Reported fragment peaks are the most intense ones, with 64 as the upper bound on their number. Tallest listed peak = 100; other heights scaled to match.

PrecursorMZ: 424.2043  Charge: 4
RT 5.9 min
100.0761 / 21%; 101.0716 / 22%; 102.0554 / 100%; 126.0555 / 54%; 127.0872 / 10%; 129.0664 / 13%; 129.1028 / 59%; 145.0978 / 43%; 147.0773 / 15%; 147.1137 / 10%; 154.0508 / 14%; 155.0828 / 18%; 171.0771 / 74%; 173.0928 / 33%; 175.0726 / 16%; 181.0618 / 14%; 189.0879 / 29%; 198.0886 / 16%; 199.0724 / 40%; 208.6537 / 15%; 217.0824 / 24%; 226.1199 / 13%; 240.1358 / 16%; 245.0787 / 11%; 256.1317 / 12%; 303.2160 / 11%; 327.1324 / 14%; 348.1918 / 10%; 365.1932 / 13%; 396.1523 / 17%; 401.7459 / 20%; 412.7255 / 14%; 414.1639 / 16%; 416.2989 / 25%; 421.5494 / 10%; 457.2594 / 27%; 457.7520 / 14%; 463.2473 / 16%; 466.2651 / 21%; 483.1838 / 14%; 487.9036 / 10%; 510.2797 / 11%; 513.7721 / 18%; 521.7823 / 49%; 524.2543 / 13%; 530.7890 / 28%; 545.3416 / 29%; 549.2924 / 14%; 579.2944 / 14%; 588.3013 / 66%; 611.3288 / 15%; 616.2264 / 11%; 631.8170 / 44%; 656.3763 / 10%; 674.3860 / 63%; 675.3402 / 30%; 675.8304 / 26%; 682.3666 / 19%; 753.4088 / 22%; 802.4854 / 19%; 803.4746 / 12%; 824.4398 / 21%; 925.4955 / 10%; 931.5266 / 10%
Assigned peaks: {"a1": 101.0716, "Imm-E": 102.0554, "y1-H2O": 129.1028, "int. SS-CO": 147.0773, "y1": 147.1137, "int. SS": 175.0726, "int. SE-CO": 189.0879, "b2-H2O": 198.0886, "b2-NH3": 199.0724, "y3^2": 208.6537, "int. SE": 217.0824, "int. DE": 245.0787, "y2": 303.2160, "b3-H2O": 327.1324, "y6^2": 401.7459, "b4-H2O": 414.1639, "y3": 416.2989, "y10^3": 421.5494, "y7-H2O^2": 457.2594, "y7-NH3^2": 457.7520, "y7^2": 466.2651, "y8-H2O^2": 521.7823, "y8^2": 530.7890, "y4": 545.3416, "y9-H2O^2": 579.2944, "y9^2": 588.3013, "b6-H2O": 616.2264, "y10^2": 631.8170, "y5-H2O": 656.3763, "y5": 674.3860, "y11^2": 675.3402, "y6": 802.4854, "y7": 931.5266}
Peptide matches:
1. QSESSDEEKEELRK | very strong
Molecular formula: C67H112N20O31 | Precursor mass error: +4.6 ppm | Explained intensity: 60% | Bonds covered: 11 of 13 | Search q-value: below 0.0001 | Protein match: Mitochondrial intermembrane space import and assembly protein 40 (MIA40, P36046) | Residues: 253-266 | Organism: Saccharomyces cerevisiae

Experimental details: Organism: Saccharomyces cerevisiae. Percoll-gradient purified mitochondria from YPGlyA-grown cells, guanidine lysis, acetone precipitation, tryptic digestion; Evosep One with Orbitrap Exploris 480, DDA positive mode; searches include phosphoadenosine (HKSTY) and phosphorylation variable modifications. Conditions of this sample: material: mitochondria; genotype: fmp40 deletion; method: Orbitrap Exploris 480, DDA positive mode. Enzymatic digestion was performed using trypsin. The fragmentation method was HCD.